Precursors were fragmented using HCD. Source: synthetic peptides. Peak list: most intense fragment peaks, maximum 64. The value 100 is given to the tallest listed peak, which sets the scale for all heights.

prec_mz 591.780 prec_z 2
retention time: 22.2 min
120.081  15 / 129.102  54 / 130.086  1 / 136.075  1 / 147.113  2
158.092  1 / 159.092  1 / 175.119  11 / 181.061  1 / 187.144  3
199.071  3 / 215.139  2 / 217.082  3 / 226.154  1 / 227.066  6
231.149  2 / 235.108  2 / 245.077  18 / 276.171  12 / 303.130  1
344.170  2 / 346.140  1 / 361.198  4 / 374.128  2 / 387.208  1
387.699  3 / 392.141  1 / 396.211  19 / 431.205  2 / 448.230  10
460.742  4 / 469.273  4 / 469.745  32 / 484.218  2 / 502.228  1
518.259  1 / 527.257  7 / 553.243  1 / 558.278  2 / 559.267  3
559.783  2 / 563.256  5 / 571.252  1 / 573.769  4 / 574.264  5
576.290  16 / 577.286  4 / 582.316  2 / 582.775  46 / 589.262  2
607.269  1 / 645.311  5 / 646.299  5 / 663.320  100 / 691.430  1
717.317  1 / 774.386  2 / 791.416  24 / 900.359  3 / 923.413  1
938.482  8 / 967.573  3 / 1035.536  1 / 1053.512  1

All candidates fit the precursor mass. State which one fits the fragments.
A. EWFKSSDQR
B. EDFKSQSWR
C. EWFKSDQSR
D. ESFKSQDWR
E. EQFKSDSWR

B

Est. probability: 99%
Interpreted peaks: {"y1": 175.119, "y2": 361.198, "y3": 448.230, "y4": 576.290, "y5": 663.320, "y6": 791.416, "y6++": 396.211, "y7": 938.482, "y7++": 469.745, "y8": 1053.512, "y8++": 527.257, "b2": 245.077, "b3": 392.141, "b5": 607.269, "y1-NH3": 158.092, "y2-NH3": 344.170, "y3-NH3": 431.205, "y4-H2O": 558.278, "y4-NH3": 559.267, "y5-H2O": 645.311, "y5-NH3": 646.299, "y6-NH3": 774.386, "y6-H2O++": 387.208, "y6-NH3++": 387.699, "y7-H2O++": 460.742, "y8-H2O++": 518.259, "b2-H2O": 227.066, "b4-H2O": 502.228, "b5-H2O": 589.262, "b6-H2O": 717.317, "a2": 217.082, "precursor-H2O++": 582.775, "int(FK)": 276.171, "int(SQS)": 303.130, "immonium F": 120.081, "immonium W": 159.092}